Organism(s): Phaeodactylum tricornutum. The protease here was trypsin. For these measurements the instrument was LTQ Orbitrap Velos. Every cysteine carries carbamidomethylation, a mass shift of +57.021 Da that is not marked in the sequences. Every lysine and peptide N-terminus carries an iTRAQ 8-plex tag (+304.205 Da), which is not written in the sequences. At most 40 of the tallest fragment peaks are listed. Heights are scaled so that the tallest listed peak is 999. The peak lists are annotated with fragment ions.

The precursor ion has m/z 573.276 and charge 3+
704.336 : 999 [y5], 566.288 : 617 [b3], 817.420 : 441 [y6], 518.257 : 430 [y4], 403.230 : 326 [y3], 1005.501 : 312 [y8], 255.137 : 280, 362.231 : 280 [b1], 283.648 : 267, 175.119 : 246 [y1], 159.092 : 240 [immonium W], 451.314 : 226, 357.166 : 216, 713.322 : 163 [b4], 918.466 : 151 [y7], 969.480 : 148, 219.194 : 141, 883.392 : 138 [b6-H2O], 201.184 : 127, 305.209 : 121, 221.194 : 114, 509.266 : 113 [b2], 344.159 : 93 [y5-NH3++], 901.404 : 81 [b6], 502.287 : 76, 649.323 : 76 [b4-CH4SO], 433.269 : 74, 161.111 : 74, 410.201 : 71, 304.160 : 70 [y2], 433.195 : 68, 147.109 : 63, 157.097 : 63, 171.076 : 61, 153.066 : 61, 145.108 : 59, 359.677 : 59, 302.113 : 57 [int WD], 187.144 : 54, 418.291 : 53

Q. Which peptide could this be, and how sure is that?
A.
* GM(ox)GM(ox)STLWDVER	99%